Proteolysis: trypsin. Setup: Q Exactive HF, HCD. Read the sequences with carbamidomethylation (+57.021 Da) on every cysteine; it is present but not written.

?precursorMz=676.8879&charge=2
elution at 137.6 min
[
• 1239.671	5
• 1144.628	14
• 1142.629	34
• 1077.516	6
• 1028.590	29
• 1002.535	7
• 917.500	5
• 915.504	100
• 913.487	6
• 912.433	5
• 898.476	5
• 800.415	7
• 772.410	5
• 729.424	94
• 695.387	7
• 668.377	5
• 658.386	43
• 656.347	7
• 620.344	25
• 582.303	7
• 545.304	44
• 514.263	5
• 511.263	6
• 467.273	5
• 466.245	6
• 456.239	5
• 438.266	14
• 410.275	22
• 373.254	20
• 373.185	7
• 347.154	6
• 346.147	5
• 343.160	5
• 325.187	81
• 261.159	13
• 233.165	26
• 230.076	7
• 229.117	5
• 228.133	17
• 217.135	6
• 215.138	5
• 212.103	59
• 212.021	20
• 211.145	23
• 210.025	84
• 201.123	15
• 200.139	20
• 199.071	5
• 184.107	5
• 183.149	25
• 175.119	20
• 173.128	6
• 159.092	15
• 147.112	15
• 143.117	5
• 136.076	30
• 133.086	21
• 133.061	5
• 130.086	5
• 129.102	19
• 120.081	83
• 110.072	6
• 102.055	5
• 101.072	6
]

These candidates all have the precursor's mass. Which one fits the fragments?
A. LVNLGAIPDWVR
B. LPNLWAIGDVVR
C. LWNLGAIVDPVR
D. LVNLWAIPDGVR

B. Matched ions (b and y): 4 for A, 14 for B, 3 for C and 4 for D.

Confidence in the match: secure, 99%
Explained peaks:
- imm. W, 159.092
- y1+, 175.119
- a2+, 183.149
- int. PN-CO, 184.107
- int. NL-CO, 200.139
- b2+, 211.145
- int. PN, 212.103
- int. NL, 228.133
- b3+, 325.187
- y3+, 373.254
- a4+, 410.275
- b4+, 438.266
- int. PNLW, 511.263
- y5+, 545.304
- int. PNLWA, 582.303
- y11++, 620.344
- y6+, 658.386
- parent-NH3++, 668.377
- b6+, 695.387
- y7+, 729.424
- y8-NH3+, 898.476
- y8+, 915.504
- y9+, 1028.590
- y10+, 1142.629
- y11+, 1239.671